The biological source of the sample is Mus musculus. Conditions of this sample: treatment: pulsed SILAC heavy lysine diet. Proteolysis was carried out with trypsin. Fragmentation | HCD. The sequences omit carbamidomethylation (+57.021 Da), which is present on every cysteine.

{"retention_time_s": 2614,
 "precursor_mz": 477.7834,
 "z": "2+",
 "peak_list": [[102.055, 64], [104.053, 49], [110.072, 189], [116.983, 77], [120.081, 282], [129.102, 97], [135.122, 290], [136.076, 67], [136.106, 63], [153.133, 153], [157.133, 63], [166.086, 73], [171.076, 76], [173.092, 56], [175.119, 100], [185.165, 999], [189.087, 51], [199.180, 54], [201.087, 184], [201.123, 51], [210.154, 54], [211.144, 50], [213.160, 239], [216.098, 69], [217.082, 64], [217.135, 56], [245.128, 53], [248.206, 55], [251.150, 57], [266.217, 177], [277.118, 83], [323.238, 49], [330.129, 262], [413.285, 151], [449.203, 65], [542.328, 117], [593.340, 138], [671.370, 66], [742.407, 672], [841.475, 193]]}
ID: IVAEEFLK[Label:13C(6)]
Conf.: 99%
Share of listed intensity explained: 72%; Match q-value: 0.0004; Source protein: Actin-related protein 2/3 complex subunit 4 (Arpc4, P59999); Residues: 159-166; Protein's organism: Mus musculus; Precursor neutral mass: 953.552 Da
Peak labels:
mz,ion
185.165,a2
742.407,y6
135.122,y1-H2O
120.081,immonium F
330.129,int(AEE)
213.160,b2
841.475,y7
201.087,int(AE)
266.217,y2
153.133,y1
413.285,y3
542.328,y4
277.118,int(EF)
671.370,y5
102.055,immonium E
136.106,y1-NH3
173.092,int(AE-CO)
248.206,y2-H2O